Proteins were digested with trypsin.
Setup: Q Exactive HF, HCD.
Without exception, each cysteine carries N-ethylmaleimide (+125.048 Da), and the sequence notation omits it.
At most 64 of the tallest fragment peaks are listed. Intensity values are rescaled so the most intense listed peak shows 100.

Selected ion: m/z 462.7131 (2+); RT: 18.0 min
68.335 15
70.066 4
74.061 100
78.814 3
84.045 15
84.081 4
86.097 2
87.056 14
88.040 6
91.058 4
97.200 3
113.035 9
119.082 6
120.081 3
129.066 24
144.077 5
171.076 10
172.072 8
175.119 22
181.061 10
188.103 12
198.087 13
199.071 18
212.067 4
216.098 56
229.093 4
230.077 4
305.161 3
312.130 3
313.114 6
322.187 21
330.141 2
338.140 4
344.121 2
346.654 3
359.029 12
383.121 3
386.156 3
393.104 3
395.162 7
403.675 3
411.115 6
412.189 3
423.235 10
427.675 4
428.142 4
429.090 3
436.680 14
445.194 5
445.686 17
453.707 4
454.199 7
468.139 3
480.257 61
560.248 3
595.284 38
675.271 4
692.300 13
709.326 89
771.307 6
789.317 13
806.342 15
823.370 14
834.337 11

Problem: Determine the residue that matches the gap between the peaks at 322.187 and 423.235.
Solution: They sit 101.048 apart, and that matches threonine (T) (residue mass 101.048).

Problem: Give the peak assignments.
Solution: a(1) = 74.061 | imm. N = 87.056 | imm. D = 88.040 | imm. F = 120.081 | y(1) = 175.119 | a(2) = 188.103 | b(2)-H2O = 198.087 | b(2)-NH3 = 199.071 | b(2) = 216.098 | internal NN = 229.093 | internal ND = 230.077 | y(2)-NH3 = 305.161 | b(3)-H2O = 312.130 | b(3)-NH3 = 313.114 | y(2) = 322.187 | b(3) = 330.141 | internal NND = 344.121 | y(6)-NH3^2+ = 346.654 | y(7)-NH3^2+ = 403.675 | y(7)^2+ = 412.189 | y(3) = 423.235 | b(4)-NH3 = 428.142 | prec-H2O^2+ = 453.707 | prec-NH3^2+ = 454.199 | y(4) = 480.257 | y(5) = 595.284 | y(6)-NH3 = 692.300 | y(6) = 709.326 | y(7)-NH3 = 806.342 | y(7) = 823.370

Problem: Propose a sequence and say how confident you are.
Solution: TNNDGTFR
Confidence in the match: almost certain

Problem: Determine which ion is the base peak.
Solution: m/z 74.061 = a(1); the first residue (T), charge 1+, minus CO.

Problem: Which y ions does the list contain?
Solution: y1, y2, y3, y4, y5, y6 and y7.

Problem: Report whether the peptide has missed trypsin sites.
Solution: Zero.

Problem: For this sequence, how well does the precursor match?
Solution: The computed m/z is 462.7121; the error is therefore +2.1 ppm.